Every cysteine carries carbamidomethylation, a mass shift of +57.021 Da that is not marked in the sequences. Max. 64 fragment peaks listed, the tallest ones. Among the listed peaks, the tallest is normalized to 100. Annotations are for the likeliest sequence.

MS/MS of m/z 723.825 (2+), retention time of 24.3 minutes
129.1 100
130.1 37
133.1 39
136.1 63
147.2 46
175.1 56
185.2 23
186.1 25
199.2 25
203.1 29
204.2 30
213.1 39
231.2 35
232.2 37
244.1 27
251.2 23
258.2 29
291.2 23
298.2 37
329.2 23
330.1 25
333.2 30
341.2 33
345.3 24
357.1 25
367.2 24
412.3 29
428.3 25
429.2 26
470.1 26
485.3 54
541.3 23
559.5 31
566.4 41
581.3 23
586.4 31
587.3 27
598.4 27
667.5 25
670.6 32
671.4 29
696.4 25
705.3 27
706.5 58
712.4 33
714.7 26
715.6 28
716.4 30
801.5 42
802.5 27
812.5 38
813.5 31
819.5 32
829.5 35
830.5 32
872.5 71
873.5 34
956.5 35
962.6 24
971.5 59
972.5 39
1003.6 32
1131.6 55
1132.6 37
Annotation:
y1-H2O: 129.1
y1: 147.2
a2: 175.1
b2-H2O: 185.2
y2-H2O: 186.1
b2: 203.1
y2: 204.2
y3: 291.2
b3-H2O: 298.2
y4: 428.3
y5: 485.3
y10^2: 566.4
y6-NH3: 581.3
y6: 598.4
y7: 712.4
y8: 872.5
y8 iso1: 873.5
b8: 962.6
y9: 971.5
y9 iso1: 972.5
y10: 1131.6
y10 iso1: 1132.6
Proposed sequence: DSICVCNLGHSGK (0.99)
Molecular formula: C57H95N19O21S2 | Intensity explained: 40% | Backbone bonds with an ion: 11 of 12 | Protein: Uncharacterized protein (A0A913X7I8) | Location: 3824-3836 | Stretches of unproven order: D1-S2

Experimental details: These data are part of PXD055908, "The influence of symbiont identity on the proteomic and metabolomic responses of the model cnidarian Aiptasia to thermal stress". Species: Exaiptasia diaphana. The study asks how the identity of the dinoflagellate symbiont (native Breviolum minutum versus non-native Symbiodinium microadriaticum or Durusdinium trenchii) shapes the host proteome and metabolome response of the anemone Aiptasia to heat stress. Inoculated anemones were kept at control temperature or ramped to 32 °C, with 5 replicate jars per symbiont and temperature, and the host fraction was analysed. Cleavage enzyme: trypsin. The instrument in this experiment was Orbitrap Fusion Lumos; ions were fragmented by HCD. The fragment scans are low resolution (about ±0.5 m/z).